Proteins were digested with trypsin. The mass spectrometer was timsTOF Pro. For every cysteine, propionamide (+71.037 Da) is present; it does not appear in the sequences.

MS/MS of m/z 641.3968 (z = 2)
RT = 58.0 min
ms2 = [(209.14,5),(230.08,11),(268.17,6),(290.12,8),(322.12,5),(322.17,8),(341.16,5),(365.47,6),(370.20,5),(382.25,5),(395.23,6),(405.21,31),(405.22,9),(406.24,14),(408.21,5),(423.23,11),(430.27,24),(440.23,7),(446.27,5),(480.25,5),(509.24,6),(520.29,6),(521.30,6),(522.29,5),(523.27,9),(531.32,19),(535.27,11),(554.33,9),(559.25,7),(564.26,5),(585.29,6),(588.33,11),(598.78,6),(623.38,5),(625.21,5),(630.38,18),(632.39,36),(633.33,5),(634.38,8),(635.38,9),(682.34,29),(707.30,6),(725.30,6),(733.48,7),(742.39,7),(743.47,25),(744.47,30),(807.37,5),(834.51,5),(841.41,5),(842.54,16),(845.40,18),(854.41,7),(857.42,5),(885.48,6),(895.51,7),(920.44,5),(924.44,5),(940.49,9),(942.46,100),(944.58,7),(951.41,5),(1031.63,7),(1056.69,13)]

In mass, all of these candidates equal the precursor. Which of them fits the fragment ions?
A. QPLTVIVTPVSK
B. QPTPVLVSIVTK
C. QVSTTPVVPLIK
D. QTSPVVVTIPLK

Best fit: A
b and y ions matched: 5 for A, 1 for B, 0 for C and 0 for D.

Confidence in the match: secure, 99%
Fragment assignments:
- p-H2O++, 632.39
- y7, 743.47
- y4, 430.27
- y5, 531.32
- y6, 630.38
- y8, 842.54
- b4-NH3, 423.23
- b6-NH3, 635.38
- b8-H2O, 834.51